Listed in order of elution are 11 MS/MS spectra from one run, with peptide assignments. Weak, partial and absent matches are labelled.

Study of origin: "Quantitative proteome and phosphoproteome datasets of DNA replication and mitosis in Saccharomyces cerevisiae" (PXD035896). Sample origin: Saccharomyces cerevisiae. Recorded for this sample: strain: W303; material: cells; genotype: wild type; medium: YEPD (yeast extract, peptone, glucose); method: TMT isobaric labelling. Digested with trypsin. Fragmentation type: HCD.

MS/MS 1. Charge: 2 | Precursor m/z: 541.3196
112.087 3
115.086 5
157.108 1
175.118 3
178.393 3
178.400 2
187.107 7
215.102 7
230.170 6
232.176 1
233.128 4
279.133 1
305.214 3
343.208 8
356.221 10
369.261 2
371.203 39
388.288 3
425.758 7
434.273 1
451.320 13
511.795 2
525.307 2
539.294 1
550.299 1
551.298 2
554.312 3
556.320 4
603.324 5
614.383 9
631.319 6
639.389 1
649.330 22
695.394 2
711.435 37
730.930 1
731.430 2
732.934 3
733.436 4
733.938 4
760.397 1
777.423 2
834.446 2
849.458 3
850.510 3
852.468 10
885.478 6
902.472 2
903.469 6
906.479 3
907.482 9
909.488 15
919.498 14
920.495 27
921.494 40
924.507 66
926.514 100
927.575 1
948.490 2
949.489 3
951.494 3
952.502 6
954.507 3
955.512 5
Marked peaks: none
Likeliest peptide: not identified

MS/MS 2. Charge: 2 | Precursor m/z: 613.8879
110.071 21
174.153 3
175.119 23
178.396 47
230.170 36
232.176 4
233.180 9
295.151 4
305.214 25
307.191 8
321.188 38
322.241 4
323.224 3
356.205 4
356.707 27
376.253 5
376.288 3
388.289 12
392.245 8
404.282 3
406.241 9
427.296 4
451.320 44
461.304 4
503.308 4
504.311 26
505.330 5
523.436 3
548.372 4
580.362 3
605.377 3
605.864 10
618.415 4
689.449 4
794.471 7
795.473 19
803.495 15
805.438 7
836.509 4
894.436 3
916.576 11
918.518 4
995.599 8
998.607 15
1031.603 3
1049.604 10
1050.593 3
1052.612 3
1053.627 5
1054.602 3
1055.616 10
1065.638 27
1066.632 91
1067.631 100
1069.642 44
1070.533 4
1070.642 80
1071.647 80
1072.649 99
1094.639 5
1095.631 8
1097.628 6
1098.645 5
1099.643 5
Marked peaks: none
Likeliest peptide: no confident match

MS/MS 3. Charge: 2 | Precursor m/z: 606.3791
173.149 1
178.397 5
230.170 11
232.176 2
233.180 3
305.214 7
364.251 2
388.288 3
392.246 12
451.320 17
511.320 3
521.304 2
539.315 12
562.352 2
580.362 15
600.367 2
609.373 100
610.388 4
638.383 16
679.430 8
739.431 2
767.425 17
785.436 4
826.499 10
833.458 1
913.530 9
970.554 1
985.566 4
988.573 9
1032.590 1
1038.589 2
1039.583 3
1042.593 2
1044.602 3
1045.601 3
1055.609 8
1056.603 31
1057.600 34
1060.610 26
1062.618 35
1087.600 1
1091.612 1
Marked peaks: none
Likeliest peptide: not identified

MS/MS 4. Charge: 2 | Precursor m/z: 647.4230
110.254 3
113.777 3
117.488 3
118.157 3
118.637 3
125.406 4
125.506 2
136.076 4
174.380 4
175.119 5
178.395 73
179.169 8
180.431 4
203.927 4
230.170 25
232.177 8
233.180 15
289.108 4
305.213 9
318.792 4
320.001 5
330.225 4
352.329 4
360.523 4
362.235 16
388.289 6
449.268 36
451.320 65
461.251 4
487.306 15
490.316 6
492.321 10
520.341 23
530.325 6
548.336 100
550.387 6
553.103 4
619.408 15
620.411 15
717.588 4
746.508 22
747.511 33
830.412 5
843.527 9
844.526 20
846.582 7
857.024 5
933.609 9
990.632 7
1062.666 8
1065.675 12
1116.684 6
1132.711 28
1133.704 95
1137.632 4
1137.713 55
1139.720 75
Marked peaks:
451.320	y1 +K(+304.21)
550.387	y2 +V
746.508	y4 +VP
362.235	b1 +(+304.21)-G
449.268	b2 +S
548.336	b3 +V
843.527	b6 +VPV
530.325	b3-H2O
520.341	a3
305.213	whole tag
Likeliest peptide: (+304.21)-GSVVPVK(+304.21)
Confidence: 0.35
Other possibilities: other - 0.65

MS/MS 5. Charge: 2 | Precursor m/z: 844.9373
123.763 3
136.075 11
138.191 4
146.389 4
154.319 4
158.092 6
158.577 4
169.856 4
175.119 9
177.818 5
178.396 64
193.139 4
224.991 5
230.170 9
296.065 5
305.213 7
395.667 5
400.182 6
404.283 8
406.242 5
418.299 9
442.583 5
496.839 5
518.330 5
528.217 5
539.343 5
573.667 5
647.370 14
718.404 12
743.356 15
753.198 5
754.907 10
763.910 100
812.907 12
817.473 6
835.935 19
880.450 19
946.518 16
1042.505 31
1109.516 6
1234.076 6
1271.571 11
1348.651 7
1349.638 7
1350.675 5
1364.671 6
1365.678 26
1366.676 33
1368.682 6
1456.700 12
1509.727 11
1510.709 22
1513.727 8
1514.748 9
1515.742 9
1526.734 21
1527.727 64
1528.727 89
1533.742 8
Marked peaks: none
Likeliest peptide: no confident match

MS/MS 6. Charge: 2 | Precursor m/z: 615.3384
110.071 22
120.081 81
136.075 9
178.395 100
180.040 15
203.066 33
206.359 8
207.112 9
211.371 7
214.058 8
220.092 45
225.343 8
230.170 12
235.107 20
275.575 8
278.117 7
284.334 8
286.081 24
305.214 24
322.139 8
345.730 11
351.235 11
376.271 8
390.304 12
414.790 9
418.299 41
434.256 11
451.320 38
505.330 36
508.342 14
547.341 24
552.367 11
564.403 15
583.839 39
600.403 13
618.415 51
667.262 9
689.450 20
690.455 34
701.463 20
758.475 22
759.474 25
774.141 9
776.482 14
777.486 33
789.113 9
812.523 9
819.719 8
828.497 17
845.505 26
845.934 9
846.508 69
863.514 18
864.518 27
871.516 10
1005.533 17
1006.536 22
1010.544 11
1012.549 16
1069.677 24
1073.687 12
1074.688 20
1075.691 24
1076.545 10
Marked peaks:
220.092	y2 +SN
418.299	b1 +(+304.21)-L
505.330	b2 +S
618.415	b3 +L
689.450	b4 +A
776.482	b5 +S
863.514	b6 +S
203.066	y2-NH3
600.403	b3-H2O
758.475	b5-H2O
845.505	b6-H2O
390.304	a1
322.139	int(SSF)
120.081	imm(F)
305.214	whole tag
Likeliest peptide: (+304.21)-LSLASSFSN
Confidence: 0.95

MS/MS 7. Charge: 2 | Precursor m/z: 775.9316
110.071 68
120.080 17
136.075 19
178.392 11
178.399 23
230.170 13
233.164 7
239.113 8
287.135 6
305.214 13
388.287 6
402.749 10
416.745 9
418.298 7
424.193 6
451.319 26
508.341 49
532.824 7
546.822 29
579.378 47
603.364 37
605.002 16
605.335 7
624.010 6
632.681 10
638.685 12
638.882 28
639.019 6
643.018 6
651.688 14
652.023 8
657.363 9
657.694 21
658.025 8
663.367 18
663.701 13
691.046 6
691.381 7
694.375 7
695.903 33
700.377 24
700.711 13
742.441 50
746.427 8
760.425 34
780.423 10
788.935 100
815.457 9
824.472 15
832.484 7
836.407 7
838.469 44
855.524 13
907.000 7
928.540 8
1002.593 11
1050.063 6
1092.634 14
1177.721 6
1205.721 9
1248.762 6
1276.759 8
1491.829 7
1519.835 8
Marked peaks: none
Likeliest peptide: unidentified

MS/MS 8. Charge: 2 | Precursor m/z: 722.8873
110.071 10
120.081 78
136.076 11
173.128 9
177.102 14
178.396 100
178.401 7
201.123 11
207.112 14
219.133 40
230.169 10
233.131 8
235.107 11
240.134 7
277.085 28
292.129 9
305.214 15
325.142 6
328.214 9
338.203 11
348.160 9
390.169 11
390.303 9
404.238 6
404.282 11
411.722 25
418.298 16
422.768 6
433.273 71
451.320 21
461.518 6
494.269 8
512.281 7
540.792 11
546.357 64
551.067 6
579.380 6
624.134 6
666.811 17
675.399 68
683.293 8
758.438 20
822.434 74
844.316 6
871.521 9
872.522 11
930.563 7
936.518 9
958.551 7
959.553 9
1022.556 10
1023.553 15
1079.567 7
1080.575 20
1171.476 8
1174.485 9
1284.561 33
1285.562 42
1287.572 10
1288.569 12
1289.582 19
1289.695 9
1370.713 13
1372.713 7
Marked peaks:
219.133	y2 +SL
433.273	b1 +(+304.21)-Q
546.357	b2 +I
675.399	b3 +E
822.434	b4 +M(+15.99)
1022.556	b6 +IS
1079.567	b7 +G
201.123	y2-H2O
758.438	b4-CH4SO
871.521	b5-CH4SO
958.551	b6-CH4SO
292.129	int(SGF)
348.160	int(M(+15.99)IS)
390.169	int(IEM(+15.99))
120.081	imm(F)
305.214	whole tag
Likeliest peptide: (+304.21)-QIEM(+15.99)ISGFSL
Confidence: 0.90

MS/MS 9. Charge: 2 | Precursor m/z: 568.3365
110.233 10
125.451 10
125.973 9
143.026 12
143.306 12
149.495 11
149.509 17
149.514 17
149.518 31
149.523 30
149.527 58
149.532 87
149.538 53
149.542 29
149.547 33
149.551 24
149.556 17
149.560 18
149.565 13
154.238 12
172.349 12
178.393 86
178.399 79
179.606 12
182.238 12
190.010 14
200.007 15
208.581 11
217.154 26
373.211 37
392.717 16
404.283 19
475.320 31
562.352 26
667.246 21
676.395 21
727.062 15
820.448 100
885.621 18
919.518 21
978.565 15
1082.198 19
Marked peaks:
217.154	y2 +VV
404.283	b1 +(+304.21)-V
475.320	b2 +A
562.352	b3 +S
676.395	b4 +N
820.448	b6 +SG
919.518	b7 +V
Likeliest peptide: (+304.21)-VASNSGVVV
Confidence: 0.80
Other possibilities: other - 0.20

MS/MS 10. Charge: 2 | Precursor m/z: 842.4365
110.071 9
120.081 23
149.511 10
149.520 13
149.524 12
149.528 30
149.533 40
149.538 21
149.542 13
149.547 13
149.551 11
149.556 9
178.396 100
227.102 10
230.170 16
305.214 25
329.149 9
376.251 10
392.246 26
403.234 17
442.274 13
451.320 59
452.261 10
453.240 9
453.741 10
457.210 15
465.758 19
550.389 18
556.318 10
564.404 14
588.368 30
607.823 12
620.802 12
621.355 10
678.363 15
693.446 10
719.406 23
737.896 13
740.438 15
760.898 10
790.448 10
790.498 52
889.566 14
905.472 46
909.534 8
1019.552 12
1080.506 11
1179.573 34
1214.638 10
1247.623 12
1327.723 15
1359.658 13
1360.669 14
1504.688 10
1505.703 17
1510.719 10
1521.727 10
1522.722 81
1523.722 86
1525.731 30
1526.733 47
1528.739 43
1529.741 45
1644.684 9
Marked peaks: none
Likeliest peptide: none found

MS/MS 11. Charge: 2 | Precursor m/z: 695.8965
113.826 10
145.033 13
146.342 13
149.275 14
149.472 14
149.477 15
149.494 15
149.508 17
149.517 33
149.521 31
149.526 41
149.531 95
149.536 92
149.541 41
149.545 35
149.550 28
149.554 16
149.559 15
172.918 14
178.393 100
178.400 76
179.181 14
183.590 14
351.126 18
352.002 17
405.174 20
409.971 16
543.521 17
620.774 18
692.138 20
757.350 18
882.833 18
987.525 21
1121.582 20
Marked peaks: none
Likeliest peptide: unassigned